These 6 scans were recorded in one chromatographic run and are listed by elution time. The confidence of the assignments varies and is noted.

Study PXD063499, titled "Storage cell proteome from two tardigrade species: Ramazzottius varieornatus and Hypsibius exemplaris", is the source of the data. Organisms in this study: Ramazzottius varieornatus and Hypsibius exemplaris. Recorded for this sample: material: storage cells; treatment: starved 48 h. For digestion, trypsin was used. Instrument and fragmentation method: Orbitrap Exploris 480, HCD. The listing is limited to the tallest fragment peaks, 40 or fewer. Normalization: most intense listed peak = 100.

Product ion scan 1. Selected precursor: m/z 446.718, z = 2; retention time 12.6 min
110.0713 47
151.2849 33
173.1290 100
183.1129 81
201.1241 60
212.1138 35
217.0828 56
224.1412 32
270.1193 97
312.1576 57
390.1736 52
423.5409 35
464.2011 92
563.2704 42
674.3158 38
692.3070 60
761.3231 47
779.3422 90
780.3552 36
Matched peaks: y2 +NH 270.12; y4 +GH 464.20; y5 +V 563.27; y6 +E 692.31; y7 +S 779.34; y7(2+) 390.17; b2 +LS 201.12; b6(2+) 312.16; y7-H2O 761.32; b2-H2O 183.11; a2 173.13; internal SE 217.08; imm H 110.07
Best candidate: LSEVGHNH, 90%
Modified residues: none
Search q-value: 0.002

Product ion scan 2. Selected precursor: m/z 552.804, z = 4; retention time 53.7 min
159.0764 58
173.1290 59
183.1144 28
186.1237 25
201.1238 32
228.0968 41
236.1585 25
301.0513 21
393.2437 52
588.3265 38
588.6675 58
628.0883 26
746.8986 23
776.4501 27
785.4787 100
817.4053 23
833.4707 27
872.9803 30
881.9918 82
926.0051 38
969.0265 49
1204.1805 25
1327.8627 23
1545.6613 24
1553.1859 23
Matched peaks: y7 785.48; y7(2+) 393.24; y16(2+) 833.47; y17(2+) +P 881.99; y17(3+) 588.33; y19(2+) +SS 969.03; b2 +IS 201.12; y17-H2O(2+) 872.98; b2-H2O 183.11; a2 173.13; internal SA 159.08; internal GK 186.12
Best candidate: ISASSPDSIHTAAGKPVTEIVK, 60%

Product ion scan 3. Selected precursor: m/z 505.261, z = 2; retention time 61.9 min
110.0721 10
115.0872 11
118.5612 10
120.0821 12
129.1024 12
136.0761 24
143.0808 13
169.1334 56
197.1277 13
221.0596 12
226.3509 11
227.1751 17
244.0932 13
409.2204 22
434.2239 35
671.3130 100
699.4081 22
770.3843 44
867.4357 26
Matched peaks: y3 +YAR 409.22; y5 +FD 671.31; y6 +V 770.38; y7 +P 867.44; y7(2+) 434.22; b2 +AA 143.08; a2 115.09; internal PV-CO 169.13; internal PV 197.13; imm F 120.08; imm Y 136.08
Best candidate: AAPVFDYAR, 80%

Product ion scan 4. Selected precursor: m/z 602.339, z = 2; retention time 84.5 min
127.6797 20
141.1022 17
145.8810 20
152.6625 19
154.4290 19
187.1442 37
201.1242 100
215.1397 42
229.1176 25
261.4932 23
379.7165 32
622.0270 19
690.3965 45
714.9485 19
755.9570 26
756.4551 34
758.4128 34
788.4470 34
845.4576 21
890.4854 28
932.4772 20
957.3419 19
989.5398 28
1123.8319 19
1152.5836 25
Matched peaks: no assignments
Best candidate: unidentified

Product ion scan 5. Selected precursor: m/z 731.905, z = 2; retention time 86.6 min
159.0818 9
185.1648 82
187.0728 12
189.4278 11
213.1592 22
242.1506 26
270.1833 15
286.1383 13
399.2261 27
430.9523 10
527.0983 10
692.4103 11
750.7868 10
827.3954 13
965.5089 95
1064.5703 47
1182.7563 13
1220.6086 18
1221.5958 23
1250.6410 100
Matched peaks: y5 692.41; y8 +GSE 965.51; y9 +V 1064.57; y11 +GE 1250.64; b2 +VI 213.16; b3 +G 270.18; b4 +E 399.23; a2 185.16; internal GE 187.07; internal LQ 242.15; internal GEV 286.14
Best candidate: VIGEVGSEYLQLR, 80%

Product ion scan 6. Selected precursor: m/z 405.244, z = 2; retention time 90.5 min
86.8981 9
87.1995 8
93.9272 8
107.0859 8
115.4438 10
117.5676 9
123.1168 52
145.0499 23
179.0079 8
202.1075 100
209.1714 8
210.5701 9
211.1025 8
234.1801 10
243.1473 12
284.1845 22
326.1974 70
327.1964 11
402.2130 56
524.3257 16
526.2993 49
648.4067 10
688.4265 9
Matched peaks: no assignments
Best candidate: unidentified